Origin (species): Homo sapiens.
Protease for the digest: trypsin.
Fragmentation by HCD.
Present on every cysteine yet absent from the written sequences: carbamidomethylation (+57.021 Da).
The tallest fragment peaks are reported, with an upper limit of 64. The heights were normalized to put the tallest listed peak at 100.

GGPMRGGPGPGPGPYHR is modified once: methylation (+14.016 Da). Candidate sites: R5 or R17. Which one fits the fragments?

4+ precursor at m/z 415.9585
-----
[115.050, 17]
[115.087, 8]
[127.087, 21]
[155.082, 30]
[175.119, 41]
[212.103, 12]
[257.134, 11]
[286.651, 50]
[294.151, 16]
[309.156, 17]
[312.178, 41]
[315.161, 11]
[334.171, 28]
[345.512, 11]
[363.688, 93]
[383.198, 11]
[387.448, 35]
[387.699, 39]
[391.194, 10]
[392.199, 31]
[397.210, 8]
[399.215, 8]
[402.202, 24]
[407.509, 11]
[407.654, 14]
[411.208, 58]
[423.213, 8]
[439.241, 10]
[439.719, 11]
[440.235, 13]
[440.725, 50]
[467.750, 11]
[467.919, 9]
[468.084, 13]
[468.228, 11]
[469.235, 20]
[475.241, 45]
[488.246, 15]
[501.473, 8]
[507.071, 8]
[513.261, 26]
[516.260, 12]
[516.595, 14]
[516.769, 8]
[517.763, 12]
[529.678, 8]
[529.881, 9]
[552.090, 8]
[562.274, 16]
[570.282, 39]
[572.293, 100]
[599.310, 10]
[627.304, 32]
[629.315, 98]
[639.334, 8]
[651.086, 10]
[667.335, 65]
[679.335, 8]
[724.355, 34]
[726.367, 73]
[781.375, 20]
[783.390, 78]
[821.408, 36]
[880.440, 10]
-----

y6++ at 363.688, y4+ at 572.293 and y5+ at 629.315 can be matched with the modification on R5, but not with it on R17. Modification site R5, peptide GGPMR[Methyl]GGPGPGPGPYHR.

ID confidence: very strong, 99%
Assigned peaks: b2+ 115.05, int(GP-CO) 127.09, int(GP) 155.08, y1+ 175.12, b3+ 212.10, b5++ 257.13, y4++ 286.65, y8+++ 294.15, int(GPGP) 309.16, y2+ 312.18, y5++ 315.16, y10+++ 345.51, y6++ 363.69, y15++++ 387.45, y15++++ isotope 387.70, b9++ 391.19, y7++ 392.20, int(PMR[Methyl]) 399.22, b10++ 439.72, y13+++ 440.24, y8++ 440.73, b11++ 468.23, y9++ 469.24, y3+ 475.24, b5+ 513.26, y15+++ 516.26, y15+++ isotope 516.60, y10++ 517.76, b6+ 570.28, y4+ 572.29, a7+ 599.31, b7+ 627.30, y5+ 629.32, b8+ 724.36, y6+ 726.37, b9+ 781.38, y7+ 783.39, y8+ 880.44